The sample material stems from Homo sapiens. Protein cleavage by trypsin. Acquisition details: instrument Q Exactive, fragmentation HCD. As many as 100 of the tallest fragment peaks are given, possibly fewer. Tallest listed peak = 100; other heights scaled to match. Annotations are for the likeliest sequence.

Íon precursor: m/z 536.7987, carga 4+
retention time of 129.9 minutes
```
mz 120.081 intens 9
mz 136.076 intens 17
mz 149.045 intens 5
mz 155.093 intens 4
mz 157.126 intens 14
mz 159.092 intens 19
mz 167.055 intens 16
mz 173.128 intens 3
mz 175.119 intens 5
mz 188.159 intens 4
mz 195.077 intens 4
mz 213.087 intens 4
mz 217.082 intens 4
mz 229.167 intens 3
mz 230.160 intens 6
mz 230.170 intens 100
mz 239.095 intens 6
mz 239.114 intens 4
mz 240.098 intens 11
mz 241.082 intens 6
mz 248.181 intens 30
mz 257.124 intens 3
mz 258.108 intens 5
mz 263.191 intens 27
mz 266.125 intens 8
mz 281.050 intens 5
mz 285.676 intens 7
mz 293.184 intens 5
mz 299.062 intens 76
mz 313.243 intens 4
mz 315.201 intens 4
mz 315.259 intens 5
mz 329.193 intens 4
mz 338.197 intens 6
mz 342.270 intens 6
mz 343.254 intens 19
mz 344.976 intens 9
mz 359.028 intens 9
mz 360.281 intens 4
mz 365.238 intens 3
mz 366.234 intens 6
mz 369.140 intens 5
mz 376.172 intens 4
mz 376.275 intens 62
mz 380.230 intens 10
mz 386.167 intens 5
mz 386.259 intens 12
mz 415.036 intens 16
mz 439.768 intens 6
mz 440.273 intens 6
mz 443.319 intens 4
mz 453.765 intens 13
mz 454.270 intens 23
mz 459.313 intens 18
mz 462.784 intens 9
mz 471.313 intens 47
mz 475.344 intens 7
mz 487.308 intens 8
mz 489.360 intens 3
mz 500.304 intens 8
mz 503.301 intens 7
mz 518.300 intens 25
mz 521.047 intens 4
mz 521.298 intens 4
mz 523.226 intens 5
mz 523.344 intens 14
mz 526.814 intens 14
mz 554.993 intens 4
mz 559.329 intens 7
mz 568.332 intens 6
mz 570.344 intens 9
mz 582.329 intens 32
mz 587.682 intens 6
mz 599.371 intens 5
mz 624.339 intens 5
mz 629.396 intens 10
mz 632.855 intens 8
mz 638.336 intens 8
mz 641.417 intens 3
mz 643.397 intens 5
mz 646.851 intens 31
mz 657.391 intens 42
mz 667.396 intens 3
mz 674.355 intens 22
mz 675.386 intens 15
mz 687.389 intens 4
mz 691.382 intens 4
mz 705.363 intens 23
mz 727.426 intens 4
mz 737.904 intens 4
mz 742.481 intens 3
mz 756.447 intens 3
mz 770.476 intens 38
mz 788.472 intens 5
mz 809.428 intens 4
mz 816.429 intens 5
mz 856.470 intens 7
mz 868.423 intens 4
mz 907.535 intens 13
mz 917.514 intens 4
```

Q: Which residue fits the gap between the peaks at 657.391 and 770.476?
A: The match is leucine or isoleucine (L/I): gap 113.085, residue mass 113.084.

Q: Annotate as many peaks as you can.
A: 230.170 -> cleaved tag; 376.275 -> y1; 471.313 -> b2; 657.391 -> b3; 770.476 -> b4; 582.329 -> b7^2; 646.851 -> b8^2; 518.300 -> b6^2; 454.270 -> b5^2; 159.092 -> imm(W); 343.254 -> b1; 459.313 -> y2-CH4SO; 675.386 -> y4-CH4SO; 907.535 -> b5; 629.396 -> a3; 638.336 -> b8-NH3^2; 315.259 -> a1; 788.472 -> y5-CH4SO; 386.167 -> QQE internal; 523.226 -> HQQE internal; 917.514 -> y6-CH4SO; 443.319 -> a2; 737.904 -> b10-H2O^2; 742.481 -> a4

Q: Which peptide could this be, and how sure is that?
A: [TMT6plex]-LQWLHQQELSEM[Oxidation]K[TMT6plex]
Confidence: fairly high